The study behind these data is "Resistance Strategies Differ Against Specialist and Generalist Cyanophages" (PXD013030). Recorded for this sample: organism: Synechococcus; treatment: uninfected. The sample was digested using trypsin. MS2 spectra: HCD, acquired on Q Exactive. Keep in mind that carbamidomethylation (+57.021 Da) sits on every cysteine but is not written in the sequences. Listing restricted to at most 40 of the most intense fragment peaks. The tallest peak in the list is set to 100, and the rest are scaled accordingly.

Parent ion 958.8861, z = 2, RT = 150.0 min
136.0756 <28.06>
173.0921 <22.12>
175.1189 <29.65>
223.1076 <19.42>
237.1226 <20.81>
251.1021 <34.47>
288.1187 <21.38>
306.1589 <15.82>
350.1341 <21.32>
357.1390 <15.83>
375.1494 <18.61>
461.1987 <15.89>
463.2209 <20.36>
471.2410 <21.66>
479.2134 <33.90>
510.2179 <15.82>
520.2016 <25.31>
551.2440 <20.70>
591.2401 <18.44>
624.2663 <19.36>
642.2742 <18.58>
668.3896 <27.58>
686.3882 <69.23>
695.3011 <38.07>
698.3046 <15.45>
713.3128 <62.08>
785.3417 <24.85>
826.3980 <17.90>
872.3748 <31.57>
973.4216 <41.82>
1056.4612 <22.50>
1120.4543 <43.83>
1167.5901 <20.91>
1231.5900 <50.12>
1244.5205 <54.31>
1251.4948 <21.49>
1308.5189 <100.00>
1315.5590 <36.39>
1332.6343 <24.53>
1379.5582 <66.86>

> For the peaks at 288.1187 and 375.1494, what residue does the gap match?
A gap of 87.0307 fits serine (S), residue mass 87.0320.

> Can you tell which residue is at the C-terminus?
R, that is, arginine.

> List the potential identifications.
TADSYAGMM[+15.9949]TSSFNMMR, firm, 98%

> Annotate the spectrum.
136.0756 Imm-Y; 173.0921 b2; 175.1189 y1; 223.1076 internal SY-CO; 251.1021 internal SY; 288.1187 b3; 306.1589 y2; 357.1390 b4-H2O; 375.1494 b4; 520.2016 b5-H2O; 551.2440 y4; 591.2401 b6-H2O; 698.3046 y5; 785.3417 y6; 872.3748 y7; 973.4216 y8; 1056.4612 y9-CH4SO; 1120.4543 y9; 1244.5205 y11-CH4SO; 1251.4948 y10; 1308.5189 y11; 1315.5590 y12-CH4SO; 1379.5582 y12

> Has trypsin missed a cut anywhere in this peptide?
None were missed.

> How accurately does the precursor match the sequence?
The mass error is +0.2 ppm, as the calculated m/z is 958.8859.